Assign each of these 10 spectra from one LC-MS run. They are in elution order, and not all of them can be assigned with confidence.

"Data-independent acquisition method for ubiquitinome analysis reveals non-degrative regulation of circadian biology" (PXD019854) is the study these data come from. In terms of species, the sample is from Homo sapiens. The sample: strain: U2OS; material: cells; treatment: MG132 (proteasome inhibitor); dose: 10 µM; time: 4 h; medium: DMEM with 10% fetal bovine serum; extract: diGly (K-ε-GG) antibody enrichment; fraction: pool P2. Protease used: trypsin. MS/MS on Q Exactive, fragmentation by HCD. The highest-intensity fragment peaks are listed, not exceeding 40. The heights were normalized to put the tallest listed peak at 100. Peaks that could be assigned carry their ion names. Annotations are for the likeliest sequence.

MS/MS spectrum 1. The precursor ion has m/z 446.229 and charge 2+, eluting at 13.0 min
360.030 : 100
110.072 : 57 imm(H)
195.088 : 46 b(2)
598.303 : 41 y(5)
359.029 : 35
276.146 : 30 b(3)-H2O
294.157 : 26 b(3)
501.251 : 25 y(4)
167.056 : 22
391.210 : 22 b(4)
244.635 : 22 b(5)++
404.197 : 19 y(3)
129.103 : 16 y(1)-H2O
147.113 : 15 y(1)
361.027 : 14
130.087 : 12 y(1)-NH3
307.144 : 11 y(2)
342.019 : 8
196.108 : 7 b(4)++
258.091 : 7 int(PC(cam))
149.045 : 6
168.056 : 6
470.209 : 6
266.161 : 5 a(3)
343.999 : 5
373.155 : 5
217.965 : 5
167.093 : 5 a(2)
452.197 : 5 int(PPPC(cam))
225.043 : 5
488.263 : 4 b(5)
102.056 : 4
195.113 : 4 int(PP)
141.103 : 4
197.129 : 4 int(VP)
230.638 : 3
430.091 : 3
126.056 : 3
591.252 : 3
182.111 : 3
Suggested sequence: HGVPPPC(cam)K
Reliability: 99%

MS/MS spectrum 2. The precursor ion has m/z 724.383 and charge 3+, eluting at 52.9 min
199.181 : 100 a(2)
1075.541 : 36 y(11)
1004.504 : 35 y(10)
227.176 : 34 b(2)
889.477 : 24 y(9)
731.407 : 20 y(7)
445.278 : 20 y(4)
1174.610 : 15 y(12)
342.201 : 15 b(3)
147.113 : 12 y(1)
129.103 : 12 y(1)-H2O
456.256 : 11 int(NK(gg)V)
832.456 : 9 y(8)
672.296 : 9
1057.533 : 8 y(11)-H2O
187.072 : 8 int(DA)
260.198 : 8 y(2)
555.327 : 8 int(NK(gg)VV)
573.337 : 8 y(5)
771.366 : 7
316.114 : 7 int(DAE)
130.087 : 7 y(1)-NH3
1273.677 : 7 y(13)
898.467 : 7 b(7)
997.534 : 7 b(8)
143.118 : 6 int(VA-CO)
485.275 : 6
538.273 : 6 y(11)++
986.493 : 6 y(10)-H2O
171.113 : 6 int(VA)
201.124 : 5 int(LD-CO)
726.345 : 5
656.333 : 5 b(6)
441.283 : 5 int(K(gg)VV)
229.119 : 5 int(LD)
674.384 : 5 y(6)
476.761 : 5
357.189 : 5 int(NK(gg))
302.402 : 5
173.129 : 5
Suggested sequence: LLDAENK(gg)VVAN(deam)GTGTQGQLK
Reliability: 90%

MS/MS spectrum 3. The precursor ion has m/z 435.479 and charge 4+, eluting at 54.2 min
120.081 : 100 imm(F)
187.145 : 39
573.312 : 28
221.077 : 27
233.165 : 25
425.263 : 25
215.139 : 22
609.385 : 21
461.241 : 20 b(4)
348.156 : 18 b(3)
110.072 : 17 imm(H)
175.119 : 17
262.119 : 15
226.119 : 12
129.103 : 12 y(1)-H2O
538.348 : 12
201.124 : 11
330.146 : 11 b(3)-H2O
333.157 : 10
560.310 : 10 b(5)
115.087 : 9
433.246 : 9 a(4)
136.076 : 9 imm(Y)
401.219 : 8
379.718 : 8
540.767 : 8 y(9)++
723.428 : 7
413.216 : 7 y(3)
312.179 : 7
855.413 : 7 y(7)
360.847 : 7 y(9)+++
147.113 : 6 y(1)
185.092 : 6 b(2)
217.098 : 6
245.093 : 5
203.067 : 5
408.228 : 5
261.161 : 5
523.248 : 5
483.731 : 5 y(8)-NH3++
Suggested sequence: PSYLVVPQTGFHHEK
Reliability: 99%

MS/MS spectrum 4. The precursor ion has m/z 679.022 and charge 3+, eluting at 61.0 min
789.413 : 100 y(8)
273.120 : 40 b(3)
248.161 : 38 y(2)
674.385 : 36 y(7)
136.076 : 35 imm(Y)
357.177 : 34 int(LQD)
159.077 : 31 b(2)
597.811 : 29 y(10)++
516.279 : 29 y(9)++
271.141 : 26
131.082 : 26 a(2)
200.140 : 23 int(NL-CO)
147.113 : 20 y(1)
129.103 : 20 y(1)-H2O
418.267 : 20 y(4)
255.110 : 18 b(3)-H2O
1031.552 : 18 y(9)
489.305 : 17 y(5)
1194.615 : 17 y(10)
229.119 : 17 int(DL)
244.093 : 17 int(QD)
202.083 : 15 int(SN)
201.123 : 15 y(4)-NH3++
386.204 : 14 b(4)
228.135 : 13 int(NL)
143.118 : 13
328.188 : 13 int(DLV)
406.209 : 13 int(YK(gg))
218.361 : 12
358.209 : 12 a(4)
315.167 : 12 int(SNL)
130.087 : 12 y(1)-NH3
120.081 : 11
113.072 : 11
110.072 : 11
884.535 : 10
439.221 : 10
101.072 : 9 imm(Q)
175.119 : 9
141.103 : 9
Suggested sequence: ASNLQDLVYK(gg)N(deam)GQAGITK
Reliability: 90%

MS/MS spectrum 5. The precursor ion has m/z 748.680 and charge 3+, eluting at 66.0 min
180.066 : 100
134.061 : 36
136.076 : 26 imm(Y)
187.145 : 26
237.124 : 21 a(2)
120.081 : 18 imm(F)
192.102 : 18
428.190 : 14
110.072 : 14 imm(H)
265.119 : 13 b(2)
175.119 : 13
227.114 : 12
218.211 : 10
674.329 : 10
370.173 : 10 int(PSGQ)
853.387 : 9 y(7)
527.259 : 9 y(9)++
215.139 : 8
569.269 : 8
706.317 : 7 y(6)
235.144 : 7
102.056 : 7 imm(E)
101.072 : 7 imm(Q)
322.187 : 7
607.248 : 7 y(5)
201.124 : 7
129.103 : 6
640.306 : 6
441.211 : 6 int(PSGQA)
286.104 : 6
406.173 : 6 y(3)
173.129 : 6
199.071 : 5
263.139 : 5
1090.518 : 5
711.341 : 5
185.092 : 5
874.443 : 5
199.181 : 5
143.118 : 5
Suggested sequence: YTPSGQAGAAASESLFVSNH(ox)AY
Reliability: 40%

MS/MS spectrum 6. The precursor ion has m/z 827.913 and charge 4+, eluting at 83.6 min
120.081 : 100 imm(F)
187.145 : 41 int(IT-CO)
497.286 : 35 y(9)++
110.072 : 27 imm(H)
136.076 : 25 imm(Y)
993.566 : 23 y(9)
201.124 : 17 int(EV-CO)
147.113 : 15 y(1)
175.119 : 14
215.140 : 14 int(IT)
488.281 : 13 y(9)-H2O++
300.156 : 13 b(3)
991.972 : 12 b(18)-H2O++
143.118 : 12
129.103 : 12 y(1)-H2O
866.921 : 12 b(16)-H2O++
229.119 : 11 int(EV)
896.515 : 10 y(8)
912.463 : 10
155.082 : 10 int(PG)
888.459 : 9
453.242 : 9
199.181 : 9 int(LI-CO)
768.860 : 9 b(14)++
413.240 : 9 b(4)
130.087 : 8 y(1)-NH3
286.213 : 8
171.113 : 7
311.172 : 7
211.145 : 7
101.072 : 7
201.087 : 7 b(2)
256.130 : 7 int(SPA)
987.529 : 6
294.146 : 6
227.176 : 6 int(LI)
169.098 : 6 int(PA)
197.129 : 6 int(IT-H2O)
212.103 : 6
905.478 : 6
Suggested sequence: AEVLIHN(deam)NADGTYHITYSPAFPGTYTITIK
Reliability: 30%
Other possibilities: AEVLIHNN(deam)ADGTYHITYSPAFPGTYTITIK (25%)
These differ only in where the modification sits.

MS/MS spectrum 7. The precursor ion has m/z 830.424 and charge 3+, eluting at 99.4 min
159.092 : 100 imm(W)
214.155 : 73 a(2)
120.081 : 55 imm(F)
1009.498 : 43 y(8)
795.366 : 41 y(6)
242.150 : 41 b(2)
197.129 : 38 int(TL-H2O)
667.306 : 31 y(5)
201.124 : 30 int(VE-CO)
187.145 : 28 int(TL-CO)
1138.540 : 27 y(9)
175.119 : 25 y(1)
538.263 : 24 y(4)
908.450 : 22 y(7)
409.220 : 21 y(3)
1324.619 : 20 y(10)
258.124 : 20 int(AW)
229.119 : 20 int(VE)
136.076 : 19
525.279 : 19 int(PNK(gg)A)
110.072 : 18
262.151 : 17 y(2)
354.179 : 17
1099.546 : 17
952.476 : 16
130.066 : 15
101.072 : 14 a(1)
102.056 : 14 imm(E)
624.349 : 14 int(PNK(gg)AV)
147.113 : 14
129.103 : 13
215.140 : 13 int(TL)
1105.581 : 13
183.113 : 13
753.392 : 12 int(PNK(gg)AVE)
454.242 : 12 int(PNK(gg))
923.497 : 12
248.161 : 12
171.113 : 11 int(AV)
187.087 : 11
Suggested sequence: QLPNK(gg)AVEVAWETLQEEFSR at M+1
Reliability: 98%

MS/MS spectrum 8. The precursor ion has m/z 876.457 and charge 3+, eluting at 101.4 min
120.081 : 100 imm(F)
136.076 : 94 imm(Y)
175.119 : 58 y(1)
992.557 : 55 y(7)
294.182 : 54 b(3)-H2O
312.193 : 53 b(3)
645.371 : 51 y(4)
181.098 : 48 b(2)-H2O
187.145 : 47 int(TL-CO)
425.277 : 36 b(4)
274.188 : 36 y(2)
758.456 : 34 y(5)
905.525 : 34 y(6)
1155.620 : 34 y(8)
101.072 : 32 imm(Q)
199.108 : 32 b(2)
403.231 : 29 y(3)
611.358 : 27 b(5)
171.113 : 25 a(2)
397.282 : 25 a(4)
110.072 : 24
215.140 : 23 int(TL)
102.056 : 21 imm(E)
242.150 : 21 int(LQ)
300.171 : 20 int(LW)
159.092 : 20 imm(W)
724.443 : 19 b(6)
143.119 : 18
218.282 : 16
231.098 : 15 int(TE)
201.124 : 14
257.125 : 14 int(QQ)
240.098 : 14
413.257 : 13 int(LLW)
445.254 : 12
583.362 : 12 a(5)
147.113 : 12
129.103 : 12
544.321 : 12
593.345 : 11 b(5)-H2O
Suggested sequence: PTLLWLQQFDTEYSFLK(gg)EVR
Reliability: 99%

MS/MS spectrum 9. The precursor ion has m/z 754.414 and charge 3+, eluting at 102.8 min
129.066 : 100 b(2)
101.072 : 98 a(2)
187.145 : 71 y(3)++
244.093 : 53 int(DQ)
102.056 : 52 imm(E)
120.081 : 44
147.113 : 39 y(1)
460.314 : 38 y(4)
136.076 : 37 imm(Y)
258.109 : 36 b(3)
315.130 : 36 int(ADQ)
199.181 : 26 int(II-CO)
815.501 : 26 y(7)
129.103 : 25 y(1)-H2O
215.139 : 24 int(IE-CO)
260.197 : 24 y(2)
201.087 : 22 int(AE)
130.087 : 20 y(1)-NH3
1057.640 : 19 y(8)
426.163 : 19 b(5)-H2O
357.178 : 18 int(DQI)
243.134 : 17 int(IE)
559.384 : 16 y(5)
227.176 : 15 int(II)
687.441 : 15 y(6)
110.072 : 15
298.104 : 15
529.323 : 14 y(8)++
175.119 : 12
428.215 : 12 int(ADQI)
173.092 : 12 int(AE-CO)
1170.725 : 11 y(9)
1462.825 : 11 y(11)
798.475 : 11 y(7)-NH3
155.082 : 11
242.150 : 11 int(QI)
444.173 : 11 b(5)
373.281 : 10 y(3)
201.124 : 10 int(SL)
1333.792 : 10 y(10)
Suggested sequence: GAEADQIIEYLK(gg)QQVSLLK at M+1
Reliability: 99%

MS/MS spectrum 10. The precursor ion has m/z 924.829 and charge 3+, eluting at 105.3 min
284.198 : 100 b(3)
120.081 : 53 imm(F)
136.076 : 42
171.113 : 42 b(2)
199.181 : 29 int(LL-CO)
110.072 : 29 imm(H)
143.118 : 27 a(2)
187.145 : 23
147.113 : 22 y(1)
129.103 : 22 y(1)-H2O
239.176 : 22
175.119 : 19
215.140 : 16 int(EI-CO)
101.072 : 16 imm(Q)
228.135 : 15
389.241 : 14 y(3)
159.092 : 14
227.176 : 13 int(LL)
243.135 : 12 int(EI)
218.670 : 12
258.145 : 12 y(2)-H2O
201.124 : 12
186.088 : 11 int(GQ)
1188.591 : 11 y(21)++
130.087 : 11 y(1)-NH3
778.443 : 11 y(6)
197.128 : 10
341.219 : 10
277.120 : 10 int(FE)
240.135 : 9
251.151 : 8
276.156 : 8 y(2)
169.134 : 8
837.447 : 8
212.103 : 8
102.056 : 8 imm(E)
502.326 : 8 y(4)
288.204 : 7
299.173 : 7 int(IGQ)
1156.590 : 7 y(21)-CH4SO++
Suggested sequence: GLLIGQTEVDIM(ox)SHATQAIFEILEK
Reliability: 85%